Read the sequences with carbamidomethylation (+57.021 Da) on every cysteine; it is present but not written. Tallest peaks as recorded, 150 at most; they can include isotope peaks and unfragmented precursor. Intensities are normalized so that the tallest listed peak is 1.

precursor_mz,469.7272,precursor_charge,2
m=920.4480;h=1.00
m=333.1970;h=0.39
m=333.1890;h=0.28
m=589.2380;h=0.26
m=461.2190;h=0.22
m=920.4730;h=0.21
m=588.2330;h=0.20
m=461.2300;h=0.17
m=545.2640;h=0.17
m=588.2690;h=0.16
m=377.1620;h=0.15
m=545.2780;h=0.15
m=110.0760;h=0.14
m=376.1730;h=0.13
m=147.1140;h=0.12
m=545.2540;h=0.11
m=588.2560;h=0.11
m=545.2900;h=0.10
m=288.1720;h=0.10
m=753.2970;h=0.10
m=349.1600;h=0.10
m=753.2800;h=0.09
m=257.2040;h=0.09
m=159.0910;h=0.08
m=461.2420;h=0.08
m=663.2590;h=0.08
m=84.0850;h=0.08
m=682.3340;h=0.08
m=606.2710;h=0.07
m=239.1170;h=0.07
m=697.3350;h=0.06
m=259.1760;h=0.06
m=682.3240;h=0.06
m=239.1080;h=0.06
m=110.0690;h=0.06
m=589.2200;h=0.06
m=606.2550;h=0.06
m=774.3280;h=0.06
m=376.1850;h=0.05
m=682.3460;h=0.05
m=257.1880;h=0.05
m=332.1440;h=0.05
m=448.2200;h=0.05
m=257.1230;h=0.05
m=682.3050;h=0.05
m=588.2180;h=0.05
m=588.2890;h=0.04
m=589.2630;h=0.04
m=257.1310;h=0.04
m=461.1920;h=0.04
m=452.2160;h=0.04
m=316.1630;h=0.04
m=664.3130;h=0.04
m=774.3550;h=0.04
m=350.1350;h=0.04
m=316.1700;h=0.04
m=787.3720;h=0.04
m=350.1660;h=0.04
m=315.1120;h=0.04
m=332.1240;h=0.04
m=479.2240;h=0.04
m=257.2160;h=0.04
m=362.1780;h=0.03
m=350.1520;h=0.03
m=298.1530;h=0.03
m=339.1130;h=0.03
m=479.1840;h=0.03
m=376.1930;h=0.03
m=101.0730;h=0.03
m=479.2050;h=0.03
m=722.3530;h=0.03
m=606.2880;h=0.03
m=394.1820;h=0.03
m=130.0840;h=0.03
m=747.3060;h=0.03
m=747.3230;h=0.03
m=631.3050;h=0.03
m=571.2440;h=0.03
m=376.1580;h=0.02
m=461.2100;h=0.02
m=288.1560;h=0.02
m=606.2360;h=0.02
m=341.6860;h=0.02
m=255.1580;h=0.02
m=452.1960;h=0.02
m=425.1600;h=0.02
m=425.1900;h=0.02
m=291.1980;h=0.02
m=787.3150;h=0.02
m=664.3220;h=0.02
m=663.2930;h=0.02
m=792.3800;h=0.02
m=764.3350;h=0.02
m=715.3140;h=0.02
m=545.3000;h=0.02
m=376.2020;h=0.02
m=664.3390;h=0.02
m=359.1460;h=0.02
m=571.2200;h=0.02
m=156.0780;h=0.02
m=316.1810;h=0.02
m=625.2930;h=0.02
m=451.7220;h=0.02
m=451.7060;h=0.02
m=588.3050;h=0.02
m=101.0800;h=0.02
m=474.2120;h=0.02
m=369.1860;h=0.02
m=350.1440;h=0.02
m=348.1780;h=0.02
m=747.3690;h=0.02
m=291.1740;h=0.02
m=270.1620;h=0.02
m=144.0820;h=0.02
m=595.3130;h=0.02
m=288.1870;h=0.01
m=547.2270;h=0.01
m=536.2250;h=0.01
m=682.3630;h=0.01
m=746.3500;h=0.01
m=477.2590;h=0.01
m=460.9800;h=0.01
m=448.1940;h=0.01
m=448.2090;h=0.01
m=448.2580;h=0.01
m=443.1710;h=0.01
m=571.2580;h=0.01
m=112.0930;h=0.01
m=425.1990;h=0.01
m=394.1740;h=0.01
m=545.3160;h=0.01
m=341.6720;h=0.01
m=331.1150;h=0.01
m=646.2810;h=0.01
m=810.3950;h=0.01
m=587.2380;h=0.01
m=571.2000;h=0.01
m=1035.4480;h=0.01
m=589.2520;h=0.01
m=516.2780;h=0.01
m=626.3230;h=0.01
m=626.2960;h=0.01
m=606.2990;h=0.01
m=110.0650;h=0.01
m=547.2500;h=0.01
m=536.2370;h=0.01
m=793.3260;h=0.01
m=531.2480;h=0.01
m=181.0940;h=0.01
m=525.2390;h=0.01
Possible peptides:
1) QQHPDWK - 99%
Calculated mass: 937.4406 Da | Intensity explained: 24% | Bond coverage: 6 of 6 | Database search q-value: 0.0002 | Measured neutral mass: 937.440 Da | Residues whose order the peaks leave open: none
Peak annotations:
101.0730 → a1
110.0690 → imm. H
130.0840 → y1-NH3
147.1140 → y1
159.0910 → imm. W
239.1170 → b2-H2O
257.1230 → b2
316.1630 → y2-NH3
333.1890 → y2
341.6720 → y5++
350.1440 → internal-HPD
376.1730 → b3-H2O
377.1620 → b3-NH3
394.1820 → b3
448.2200 → y3
461.2100 → precursor-NH3++
474.2120 → b4-NH3
536.2250 → internal-HPDW
545.2780 → y4
588.2560 → b5-H2O
589.2380 → b5-NH3
606.2710 → b5
664.3220 → y5-H2O
682.3340 → y5
774.3280 → b6-H2O
792.3800 → y6-H2O
810.3950 → y6

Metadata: Organism of origin: Streptomyces globisporus. Sample details: material: mycelium; setting: rhizosphere isolate of wild medicinal plants; medium: ISP-4 broth; time: 3 days growth; extract: intracellular proteins, tryptic digest. Protease: trypsin. The instrument used was TripleTOF 5600.